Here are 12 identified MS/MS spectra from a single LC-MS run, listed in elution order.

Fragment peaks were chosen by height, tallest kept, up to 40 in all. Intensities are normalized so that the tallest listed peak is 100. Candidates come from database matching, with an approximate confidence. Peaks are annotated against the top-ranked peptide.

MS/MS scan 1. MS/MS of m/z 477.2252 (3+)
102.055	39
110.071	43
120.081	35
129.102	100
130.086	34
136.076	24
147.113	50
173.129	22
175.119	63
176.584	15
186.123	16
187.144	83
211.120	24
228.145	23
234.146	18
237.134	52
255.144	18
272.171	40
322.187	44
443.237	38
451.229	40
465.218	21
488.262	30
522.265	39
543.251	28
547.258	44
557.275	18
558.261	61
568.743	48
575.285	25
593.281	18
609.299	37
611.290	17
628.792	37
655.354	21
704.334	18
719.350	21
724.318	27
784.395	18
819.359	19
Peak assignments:
175.119 y1+
322.187 y2+
451.229 y3+
522.265 y4+
609.299 y5+
724.318 y6+
228.145 b2+
488.262 b4+
704.334 b6+
819.359 b7+
211.120 b2-NH3+
558.261 b5-NH3+
102.055 imm E
120.081 imm F
136.076 imm Y
Suggested sequence: ARPYSEDSAEFR with an M+2 precursor
Confidence: confident
Elemental formula: C61H90N18O22

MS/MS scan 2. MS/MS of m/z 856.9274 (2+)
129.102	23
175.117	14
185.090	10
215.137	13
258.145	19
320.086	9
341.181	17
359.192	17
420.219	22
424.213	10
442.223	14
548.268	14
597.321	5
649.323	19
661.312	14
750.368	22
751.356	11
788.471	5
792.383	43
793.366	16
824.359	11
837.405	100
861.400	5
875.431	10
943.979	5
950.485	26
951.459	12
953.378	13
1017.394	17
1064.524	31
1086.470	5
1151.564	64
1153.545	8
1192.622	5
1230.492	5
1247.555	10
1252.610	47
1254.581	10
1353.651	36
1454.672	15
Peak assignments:
175.117 y1+
420.219 y4+
548.268 y5+
649.323 y6+
750.368 y7+
837.405 y8+
950.485 y9+
1064.524 y10+
1151.564 y11+
1252.610 y12+
1353.651 y13+
1454.672 y14+
258.145 b3+
359.192 b4+
875.431 b9+
341.181 b4-H2O+
442.223 b5-H2O+
215.137 IT internal
Suggested sequence: SGITTTSNISTTQGSTR with an M+1 precursor
Confidence: confident
Elemental formula: C67H118N22O30

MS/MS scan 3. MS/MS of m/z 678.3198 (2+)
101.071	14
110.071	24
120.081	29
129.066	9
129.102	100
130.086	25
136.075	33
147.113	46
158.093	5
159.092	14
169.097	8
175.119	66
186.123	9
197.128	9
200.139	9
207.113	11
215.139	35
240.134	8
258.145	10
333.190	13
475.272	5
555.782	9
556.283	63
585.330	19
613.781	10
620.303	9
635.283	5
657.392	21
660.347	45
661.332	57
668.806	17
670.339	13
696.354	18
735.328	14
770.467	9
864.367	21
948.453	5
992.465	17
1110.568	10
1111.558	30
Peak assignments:
147.113 y1+
333.190 y2+
992.465 y8+
613.781 y10++
129.066 b2+
620.303 b6+
735.328 b7+
864.367 b8+
129.102 y1-H2O+
130.086 y1-NH3+
101.071 a2+
668.806 precursor-H2O++
120.081 imm F
159.092 imm W
Suggested sequence: GASFKEDEGTWK with an M+1 precursor
Confidence: confident
Elemental formula: C60H87N15O21

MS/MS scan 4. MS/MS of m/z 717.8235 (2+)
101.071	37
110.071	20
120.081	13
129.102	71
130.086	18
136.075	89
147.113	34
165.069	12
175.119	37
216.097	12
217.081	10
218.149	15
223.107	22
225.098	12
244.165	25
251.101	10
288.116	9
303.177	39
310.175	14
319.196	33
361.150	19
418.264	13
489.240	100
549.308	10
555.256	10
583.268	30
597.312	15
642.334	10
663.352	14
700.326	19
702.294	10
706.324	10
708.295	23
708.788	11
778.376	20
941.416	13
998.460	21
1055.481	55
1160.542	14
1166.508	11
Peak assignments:
147.113 y1+
218.149 y2+
319.196 y3+
418.264 y4+
549.308 y5+
663.352 y6+
778.376 y7+
998.460 y9+
1055.481 y10+
251.101 b2+
129.102 y1-H2O+
130.086 y1-NH3+
1166.508 y11-NH3+
583.268 y11-H2O++
361.150 b3-H2O+
223.107 a2+
216.097 SQ internal
101.071 imm Q
136.075 imm Y
Suggested sequence: YSQGGYDNMVTAK with an M+1 precursor
Confidence: confident
Elemental formula: C61H92N16O22S
Protein match: ER membrane protein complex subunit 2 (100119539, A0A7M7G4M1)
Location: 198-210
Species: Nasonia vitripennis

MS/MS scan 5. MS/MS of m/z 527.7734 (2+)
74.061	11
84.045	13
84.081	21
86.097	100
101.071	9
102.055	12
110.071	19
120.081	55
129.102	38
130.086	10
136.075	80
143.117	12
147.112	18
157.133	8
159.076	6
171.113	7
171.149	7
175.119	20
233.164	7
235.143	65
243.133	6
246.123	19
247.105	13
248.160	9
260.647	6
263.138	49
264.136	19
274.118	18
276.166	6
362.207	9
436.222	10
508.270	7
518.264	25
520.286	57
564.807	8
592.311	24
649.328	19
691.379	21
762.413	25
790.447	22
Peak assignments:
175.119 y1+
276.166 y2+
520.286 y4+
260.647 y4++
649.328 y5+
762.413 y6+
274.118 b2-H2O+
101.071 a1+
264.136 a2+
518.264 precursor-H2O++
243.133 IE internal
74.061 imm T
84.045 imm E-H2O
86.097 imm L/I
102.055 imm E
120.081 imm F
136.075 imm Y
Suggested sequence: QYIEPFTR with an M+1 precursor
Confidence: confident
Elemental formula: C49H72N12O14

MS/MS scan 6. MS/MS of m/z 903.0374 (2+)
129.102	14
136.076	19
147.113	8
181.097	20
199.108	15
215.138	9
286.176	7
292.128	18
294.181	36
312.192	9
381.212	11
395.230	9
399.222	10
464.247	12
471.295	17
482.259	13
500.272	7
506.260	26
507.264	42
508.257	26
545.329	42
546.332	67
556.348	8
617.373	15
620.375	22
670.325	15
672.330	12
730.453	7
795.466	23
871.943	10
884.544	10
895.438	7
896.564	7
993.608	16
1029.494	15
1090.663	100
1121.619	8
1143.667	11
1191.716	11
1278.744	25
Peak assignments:
147.113 y1+
471.295 y4+
896.564 y8+
993.608 y9+
1090.663 y10+
1191.716 y11+
1278.744 y12+
795.466 y15++
215.138 b2+
312.192 b3+
129.102 y1-H2O+
294.181 b3-H2O+
395.230 b4-H2O+
399.222 PTIS internal
500.272 PTIST internal
620.375 PPPSLK internal
Suggested sequence: ITPTISTPPPSLKPINK with an M+1 precursor
Confidence: confident
Elemental formula: C83H142N20O24
Protein match: Uncharacterized protein (A0A7M7QUM1)
Location: 63-79
Species: Nasonia vitripennis

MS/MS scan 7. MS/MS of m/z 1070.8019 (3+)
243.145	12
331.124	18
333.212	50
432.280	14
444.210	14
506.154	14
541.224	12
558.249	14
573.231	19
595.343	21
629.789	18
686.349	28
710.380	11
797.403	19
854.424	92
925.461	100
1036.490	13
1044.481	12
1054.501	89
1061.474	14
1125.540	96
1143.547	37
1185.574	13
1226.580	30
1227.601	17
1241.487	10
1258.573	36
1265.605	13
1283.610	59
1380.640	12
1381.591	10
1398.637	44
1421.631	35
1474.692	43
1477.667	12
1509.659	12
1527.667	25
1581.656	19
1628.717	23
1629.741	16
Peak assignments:
333.212 y3+
432.280 y4+
595.343 y5+
797.403 y7+
854.424 y8+
925.461 y9+
1054.501 y10+
1125.540 y11+
1226.580 y12+
1283.610 y13+
1398.637 y14+
1527.667 y15+
1628.717 y16+
331.124 b4+
444.210 b5+
558.249 b6+
686.349 b7+
1044.481 b10+
1143.547 b11+
1258.573 b12+
629.789 b12++
1421.631 b13+
1581.656 b14+
1036.490 y10-H2O+
1265.605 y13-H2O+
1380.640 y14-H2O+
1509.659 y15-H2O+
541.224 b6-NH3+
243.145 NK internal
506.154 C(cam)TED internal
573.231 PC(cam)TVD internal
Suggested sequence: TGGDLNKPC(cam)TVDYC(cam)TEDGTAEAGSDYVSVK with an M+1 precursor
Confidence: confident
Elemental formula: C132H205N35O54S2

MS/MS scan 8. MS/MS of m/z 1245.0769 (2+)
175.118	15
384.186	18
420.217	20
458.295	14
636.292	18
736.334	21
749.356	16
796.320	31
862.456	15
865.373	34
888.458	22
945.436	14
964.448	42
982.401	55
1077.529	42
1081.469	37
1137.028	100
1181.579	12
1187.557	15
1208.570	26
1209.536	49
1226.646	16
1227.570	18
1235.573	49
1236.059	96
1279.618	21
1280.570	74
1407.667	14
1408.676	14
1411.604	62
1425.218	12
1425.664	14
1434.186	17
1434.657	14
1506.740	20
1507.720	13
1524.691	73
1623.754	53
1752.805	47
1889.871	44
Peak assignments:
175.118 y1+
420.217 y4+
636.292 y6+
796.320 y7+
982.401 y8+
1081.469 y9+
1209.536 y10+
1280.570 y11+
1411.604 y12+
1524.691 y13+
1623.754 y14+
1752.805 y15+
1889.871 y16+
945.436 y16++
1137.028 y20++
1187.557 y21++
736.334 b7+
865.373 b8+
964.448 b9+
1077.529 b10+
1208.570 b11+
1279.618 b12+
1407.667 b13+
1506.740 b14+
1235.573 precursor-H2O++
1236.059 precursor-NH3++
384.186 PSAQ internal
1408.676 b13+ isotope
Suggested sequence: NTPSAQHEVLMAQVWC(cam)SEASSR with an M+1 precursor
Confidence: confident
Elemental formula: C103H162N32O36S2
Protein match: Very long-chain specific acyl-CoA dehydrogenase, mitochondrial (A0A7M7G2G8)
Location: 571-592
Species: Nasonia vitripennis

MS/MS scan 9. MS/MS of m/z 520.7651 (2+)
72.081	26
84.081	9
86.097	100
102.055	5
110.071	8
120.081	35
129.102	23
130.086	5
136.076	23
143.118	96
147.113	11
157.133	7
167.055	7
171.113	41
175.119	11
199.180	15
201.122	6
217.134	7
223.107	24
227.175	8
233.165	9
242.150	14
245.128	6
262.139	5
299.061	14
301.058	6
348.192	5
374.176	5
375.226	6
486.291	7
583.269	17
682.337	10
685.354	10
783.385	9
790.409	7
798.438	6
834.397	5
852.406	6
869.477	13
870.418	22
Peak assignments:
583.269 y6+
682.337 y7+
783.385 y8+
870.418 y9+
171.113 b2+
852.406 b9+
834.397 b9-H2O+
143.118 a2+
201.122 LS internal
72.081 imm V
86.097 imm L/I
Suggested sequence: GLSTVAVDSLG with a sodium ion in place of a proton (+21.982 Da); the site is not settled
Confidence: probable

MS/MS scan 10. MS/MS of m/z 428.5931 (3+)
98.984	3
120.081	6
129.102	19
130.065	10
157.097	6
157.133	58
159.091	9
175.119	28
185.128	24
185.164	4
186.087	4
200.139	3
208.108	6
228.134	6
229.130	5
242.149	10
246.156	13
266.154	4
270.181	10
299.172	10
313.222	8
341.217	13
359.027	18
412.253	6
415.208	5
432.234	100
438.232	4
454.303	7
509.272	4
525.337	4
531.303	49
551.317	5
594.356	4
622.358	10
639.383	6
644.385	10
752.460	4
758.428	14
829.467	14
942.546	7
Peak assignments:
175.119 y1+
246.156 y2+
432.234 y3+
531.303 y4+
266.154 y4++
644.385 y5+
758.428 y6+
829.467 y7+
942.546 y8+
185.128 b2+
242.149 b3+
341.217 b4+
454.303 b5+
525.337 b6+
639.383 b7+
752.460 b8+
229.130 y2-NH3+
415.208 y3-NH3+
208.108 y3-NH3++
622.358 b7-NH3+
157.133 a2+
313.222 a4+
129.102 GV-CO internal
157.097 GV internal
186.087 AN internal
200.139 NL-CO internal
228.134 NL internal
270.181 LGV internal
299.172 LAN internal
412.253 LANL internal
159.091 imm W
Suggested sequence: ALGVLANLVWAR with an M+1 precursor
Confidence: confident
Elemental formula: C60H99N17O14

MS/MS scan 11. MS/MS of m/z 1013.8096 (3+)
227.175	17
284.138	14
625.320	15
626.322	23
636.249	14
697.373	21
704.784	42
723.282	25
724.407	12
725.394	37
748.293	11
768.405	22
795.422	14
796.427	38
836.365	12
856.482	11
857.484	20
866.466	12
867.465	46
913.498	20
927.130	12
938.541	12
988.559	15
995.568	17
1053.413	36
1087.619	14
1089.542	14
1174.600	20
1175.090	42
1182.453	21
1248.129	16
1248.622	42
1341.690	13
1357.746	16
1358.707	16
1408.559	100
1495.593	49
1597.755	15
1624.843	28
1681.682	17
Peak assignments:
636.249 y4+
723.282 y5+
836.365 y6+
1053.413 y8+
1182.453 y9+
1408.559 y11+
704.784 y11++
1495.593 y12+
748.293 y12++
1681.682 y13+
227.175 b2+
988.559 b9+
1087.619 b10+
1357.746 b13+
Suggested sequence: LLLNSLGNYVAQAWSPEEGC(cam)LSC(cam)WDR with an M+1 precursor
Confidence: probable
Elemental formula: C133H200N36O42S2

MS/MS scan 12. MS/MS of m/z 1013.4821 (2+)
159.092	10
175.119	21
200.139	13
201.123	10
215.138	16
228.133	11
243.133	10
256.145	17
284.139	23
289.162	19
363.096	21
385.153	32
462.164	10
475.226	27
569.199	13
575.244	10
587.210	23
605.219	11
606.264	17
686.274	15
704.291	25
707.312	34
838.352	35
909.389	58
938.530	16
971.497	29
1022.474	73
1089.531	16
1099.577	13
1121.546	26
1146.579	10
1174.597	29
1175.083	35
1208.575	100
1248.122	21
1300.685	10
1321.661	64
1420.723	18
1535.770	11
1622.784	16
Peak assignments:
175.119 y1+
289.162 y2+
475.226 y4+
606.264 y5+
707.312 y6+
838.352 y7+
909.389 y8+
1022.474 y9+
1121.546 y10+
1208.575 y11+
1321.661 y12+
1420.723 y13+
1622.784 y15+
243.133 b2+
605.219 b5+
704.291 b6+
385.153 b3-H2O+
587.210 b5-H2O+
686.274 b6-H2O+
215.138 a2+
201.123 IS internal
363.096 C(cam)SD internal
462.164 C(cam)SDV internal
Suggested sequence: ELC(cam)SDVISVLAMTMGENR with an M+1 precursor
Confidence: confident
Elemental formula: C82H141N23O30S3
Protein match: 26S proteasome non-ATPase regulatory subunit 2 (100121377, A0A7M7GEY0)
Location: 102-119
Species: Nasonia vitripennis

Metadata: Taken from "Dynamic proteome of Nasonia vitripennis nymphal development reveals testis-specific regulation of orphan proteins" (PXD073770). The sample under study is from Nasonia vitripennis. Proteins were subjected to digestion with trypsin. The measurements were made on Q Exactive HF.